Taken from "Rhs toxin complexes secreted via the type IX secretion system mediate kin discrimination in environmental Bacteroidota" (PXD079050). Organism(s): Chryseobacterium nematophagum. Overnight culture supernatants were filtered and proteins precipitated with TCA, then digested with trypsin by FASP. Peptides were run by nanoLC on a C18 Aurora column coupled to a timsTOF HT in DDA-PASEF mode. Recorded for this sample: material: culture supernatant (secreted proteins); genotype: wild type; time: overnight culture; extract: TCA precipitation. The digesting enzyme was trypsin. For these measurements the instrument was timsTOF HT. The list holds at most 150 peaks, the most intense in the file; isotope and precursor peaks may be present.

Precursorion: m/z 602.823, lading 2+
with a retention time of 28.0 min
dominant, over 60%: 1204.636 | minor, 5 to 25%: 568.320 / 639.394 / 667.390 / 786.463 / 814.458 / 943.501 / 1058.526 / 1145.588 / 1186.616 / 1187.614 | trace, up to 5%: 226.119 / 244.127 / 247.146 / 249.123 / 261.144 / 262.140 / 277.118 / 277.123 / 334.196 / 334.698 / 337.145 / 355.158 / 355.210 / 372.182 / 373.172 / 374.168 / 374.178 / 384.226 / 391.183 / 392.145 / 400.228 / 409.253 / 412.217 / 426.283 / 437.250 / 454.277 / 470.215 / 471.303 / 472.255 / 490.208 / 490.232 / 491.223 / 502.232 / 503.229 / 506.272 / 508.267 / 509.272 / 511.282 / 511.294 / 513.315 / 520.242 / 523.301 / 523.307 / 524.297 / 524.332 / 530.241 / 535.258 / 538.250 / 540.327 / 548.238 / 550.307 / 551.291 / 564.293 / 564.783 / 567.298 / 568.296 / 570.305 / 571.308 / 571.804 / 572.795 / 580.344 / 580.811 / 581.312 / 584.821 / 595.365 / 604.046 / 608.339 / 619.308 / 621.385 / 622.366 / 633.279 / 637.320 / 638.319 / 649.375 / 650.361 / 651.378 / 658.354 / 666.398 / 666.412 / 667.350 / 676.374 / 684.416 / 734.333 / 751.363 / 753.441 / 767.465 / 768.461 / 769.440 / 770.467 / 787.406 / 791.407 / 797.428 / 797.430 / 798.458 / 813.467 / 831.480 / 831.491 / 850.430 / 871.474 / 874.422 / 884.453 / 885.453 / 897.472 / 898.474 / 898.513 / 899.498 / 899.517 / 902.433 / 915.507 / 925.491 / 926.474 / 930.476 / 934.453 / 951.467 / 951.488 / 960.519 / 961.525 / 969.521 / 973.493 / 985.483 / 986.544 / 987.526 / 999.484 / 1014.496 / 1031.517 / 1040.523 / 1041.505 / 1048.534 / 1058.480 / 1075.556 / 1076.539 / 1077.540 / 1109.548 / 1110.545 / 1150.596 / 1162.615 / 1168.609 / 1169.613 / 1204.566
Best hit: RPTVNVFEN[Deamidated]K (0.99)
Chemical formula: C53H85N15O17; Calculated monoisotopic mass: 1203.6248 Da; Measured neutral mass: 1203.631 Da; Order not shown by the fragments: none
What each peak is:
262.140	y2
334.196	b6^2
334.698	b6^2 13C
355.210	b3
373.172	y3-H2O
374.178	y3-H2O 13C
391.183	y3
392.145	int FEN[Deamidated]
412.217	int PTVN
426.283	a4
437.250	b4-NH3
454.277	b4
472.255	b8^2
490.232	int NVFE
520.242	y4-H2O
538.250	y4
540.327	a5
550.307	b5-H2O
551.291	b5-NH3
568.320	b5
619.308	y5-H2O
637.320	y5
638.319	y5 13C
639.394	a6
649.375	b6-H2O
650.361	b6-NH3
658.354	int PTVNVF
667.390	b6
734.333	y6-NH3
751.363	y6
786.463	a7
797.430	b7-NH3
814.458	b7
850.430	y7
915.507	a8
925.491	b8-H2O
926.474	b8-NH3
934.453	y8-NH3
943.501	b8
951.488	y8
1040.523	b9-H2O
1041.505	b9-NH3
1048.534	y9
1058.526	b9
1204.636	precursor